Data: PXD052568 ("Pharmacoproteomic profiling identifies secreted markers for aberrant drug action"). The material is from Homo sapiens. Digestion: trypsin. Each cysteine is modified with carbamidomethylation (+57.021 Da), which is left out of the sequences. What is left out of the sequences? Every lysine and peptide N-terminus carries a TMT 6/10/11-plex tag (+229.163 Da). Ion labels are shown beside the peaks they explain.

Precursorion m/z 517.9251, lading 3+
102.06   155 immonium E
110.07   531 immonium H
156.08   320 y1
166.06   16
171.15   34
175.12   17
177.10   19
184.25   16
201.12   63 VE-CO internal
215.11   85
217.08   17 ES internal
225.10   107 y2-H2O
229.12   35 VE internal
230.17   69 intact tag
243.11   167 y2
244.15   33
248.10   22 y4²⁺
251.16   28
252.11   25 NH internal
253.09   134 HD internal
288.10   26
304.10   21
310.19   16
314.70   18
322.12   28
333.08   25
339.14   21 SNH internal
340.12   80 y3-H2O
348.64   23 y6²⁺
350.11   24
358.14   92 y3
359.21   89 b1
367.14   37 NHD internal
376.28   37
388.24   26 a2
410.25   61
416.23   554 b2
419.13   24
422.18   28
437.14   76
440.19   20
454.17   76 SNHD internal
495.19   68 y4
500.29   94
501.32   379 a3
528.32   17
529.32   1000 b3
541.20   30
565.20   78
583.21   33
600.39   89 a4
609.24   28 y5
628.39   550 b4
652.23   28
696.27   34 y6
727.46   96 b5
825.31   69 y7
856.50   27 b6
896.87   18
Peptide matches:
* EGIVVESNHDSH [0.99]
Modified residues: only the fixed ones | Molecular formula: C62[13C]4H103N18[15N]O24 | Calculated monoisotopic mass: 1550.7528 Da | Precursor mass error: +0.4 ppm | Intensity explained: 84% | Backbone bonds with an ion: 11 of 11 | Protein match: Na(+)/H(+) exchange regulatory cofactor NHE-RF3 (PDZK1, Q5T2W1) | Residues: 486-497 | Species: Homo sapiens | Precursor neutral mass: 1550.753 Da | Termini: one end was not made by the enzyme | Residues the ladder does not order: none